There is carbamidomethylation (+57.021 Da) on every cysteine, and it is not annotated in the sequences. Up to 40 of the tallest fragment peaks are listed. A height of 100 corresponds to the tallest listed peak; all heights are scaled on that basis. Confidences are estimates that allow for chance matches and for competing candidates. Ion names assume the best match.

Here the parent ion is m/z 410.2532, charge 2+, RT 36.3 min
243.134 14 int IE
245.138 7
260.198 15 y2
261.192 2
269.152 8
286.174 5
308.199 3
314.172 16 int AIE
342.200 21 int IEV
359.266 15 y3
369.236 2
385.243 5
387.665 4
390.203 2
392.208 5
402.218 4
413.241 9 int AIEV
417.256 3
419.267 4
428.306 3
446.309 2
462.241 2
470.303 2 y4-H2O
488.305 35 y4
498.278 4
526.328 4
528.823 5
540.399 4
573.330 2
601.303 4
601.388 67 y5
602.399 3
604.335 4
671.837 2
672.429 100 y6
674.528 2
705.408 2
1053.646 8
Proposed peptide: FAIEVIK
Probability correct: 0.99
Close rivals: none
Mods: none | Calculated monoisotopic mass: 818.4902 Da | Error: +2.0 ppm | Backbone bonds with an ion: 5 of 6 | Taxon: Flavobacterium johnsoniae | Order not shown by the fragments: I6-K7

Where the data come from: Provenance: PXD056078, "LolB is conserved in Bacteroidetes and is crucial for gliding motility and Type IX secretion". The sample was prepared from Flavobacterium johnsoniae. Peptides were produced with trypsin as the protease. Data were collected on timsTOF Pro.